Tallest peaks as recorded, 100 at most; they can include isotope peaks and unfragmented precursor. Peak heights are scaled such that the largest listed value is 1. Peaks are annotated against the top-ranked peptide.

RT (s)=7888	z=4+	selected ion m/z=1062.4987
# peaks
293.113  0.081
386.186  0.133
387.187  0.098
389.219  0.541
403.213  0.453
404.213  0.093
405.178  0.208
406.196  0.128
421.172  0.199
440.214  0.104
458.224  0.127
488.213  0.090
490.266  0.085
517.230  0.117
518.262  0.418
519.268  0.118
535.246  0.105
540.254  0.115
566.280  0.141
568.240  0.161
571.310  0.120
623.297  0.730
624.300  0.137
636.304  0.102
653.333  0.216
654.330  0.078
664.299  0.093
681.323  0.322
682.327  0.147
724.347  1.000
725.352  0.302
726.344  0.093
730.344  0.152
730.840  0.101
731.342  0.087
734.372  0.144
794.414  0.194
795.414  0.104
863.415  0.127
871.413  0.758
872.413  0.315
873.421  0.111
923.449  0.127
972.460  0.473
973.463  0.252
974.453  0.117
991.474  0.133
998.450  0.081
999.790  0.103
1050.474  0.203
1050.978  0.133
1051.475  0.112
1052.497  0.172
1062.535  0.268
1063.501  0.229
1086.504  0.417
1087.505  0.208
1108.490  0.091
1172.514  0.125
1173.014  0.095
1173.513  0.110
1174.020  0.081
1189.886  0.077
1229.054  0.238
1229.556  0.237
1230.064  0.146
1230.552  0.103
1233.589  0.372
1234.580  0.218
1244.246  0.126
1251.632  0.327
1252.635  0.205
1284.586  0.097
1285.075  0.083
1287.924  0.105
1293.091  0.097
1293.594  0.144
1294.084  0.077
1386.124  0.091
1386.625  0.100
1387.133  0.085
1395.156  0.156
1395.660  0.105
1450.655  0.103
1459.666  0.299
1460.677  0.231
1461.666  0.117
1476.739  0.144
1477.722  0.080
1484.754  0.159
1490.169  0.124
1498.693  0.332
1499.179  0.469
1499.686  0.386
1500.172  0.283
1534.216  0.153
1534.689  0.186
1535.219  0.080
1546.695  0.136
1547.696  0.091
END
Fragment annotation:
mz,ion
403.213,y3
566.280,y4
623.297,y5
724.347,y6
871.413,y7
972.460,y8
1086.504,y9
1233.589,y10
1459.666,y12
730.344,y12++
1546.695,y13
1050.474,y17++
1172.514,y19++
1229.054,y20++
1293.091,y21++
1386.124,y22++
1498.693,y25++
1534.216,y26++
389.219,b3
518.262,b4
681.323,b5
794.414,b6
923.449,b7
1052.497,b8
1251.632,b10
1476.739,b13
386.186,y3-NH3
535.246,y9-NH3++
1490.169,y25-NH3++
664.299,b5-NH3
490.266,a4
653.333,a5
293.113,int EY
387.187,int EEK
405.178,int FQE
406.196,int EYI
421.172,int QEY
458.224,int EEKA
488.213,int PEFN
540.254,int PGAWQ
568.240,int FQEY
404.213,y3 isotope
519.268,b4 isotope
624.300,y5 isotope
654.330,a5 isotope
682.327,b5 isotope
725.352,y6 isotope
730.840,y12++ isotope
731.342,y12++ 2nd isotope
795.414,b6 isotope
872.413,y7 isotope
873.421,y7 2nd isotope
973.463,y8 isotope
1050.978,y17++ isotope
1051.475,y17++ 2nd isotope
1087.505,y9 isotope
1173.014,y19++ isotope
1173.513,y19++ 2nd isotope
1174.020,y19++ 3rd isotope
1229.556,y20++ isotope
1230.064,y20++ 2nd isotope
1252.635,b10 isotope
1293.594,y21++ isotope
1386.625,y22++ isotope
1387.133,y22++ 2nd isotope
1460.677,y12 isotope
1547.696,y13 isotope
Ranking:
1. IFQEYIEEKAPGAWQLEDERHMSPEFNTFTGYPMR (prob. 99%)
Modifications: none
Calculated mass: 4245.9565 Da
Mass error: +2.2 ppm
Share of listed intensity explained: 75%
Bond coverage: 23 of 34
Stretches of unproven order: I1-Q3, P11-A13, E17-D18, E19-M22, P24-E25, P33-R35

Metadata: The study's record names Leishmania tarentolae and Trypanosoma cruzi cruzi. The sample was digested using trypsin. Spectra from Q Exactive, fragmentation method HCD.